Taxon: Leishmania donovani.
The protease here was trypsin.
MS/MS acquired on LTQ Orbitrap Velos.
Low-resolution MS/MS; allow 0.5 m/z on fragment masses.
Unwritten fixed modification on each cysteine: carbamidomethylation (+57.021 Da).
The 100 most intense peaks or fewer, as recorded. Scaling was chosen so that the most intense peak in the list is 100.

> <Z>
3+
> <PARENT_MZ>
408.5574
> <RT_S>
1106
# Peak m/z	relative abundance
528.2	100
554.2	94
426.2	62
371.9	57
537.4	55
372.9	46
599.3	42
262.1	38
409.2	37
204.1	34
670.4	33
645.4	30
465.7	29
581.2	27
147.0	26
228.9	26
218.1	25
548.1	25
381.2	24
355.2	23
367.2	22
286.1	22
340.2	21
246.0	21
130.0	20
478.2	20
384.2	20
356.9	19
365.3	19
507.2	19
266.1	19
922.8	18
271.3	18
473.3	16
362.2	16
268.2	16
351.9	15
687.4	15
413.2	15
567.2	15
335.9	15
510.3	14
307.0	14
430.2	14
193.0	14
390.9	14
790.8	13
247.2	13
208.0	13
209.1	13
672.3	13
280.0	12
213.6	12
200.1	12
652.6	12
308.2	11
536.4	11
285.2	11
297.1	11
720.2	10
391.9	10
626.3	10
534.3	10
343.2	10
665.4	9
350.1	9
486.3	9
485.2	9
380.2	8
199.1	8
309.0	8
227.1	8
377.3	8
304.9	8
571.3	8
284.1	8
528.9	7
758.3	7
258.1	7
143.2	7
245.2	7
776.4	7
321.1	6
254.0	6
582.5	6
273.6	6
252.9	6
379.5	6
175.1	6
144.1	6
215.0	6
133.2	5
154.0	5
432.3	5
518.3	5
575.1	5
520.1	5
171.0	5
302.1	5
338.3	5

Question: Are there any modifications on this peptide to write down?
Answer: None to report.

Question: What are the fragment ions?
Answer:
y1 +K: 147.0
y2 +H: 284.1
y3 +A: 355.2
y4 +A: 426.2
y5 +Q: 554.2
y8(2+) +EAA: 413.2
b2 +ER: 286.1
b3(2+) +L: 200.1
b4 +E: 528.2
b5 +A: 599.3
b6 +A: 670.4
b6(2+): 335.9
y1-NH3: 130.0
b3-H2O: 381.2
b4-H2O: 510.3
b5-H2O: 581.2
a2: 258.1

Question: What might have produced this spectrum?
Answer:
- ERLEAAQAAHK (almost certain, 99%)

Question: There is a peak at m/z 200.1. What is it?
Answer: m/z 200.1 is labelled b3(2+), which refers to the first 3 residues (ERL), charge 2+.

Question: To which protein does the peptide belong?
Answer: Hypothetical_protein_conserved (CGC20_10175, A0A3S7X729), residues 84 to 94.

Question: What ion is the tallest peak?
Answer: m/z 528.2 is assigned as b4, that is, the first 4 residues (ERLE), charge 1+.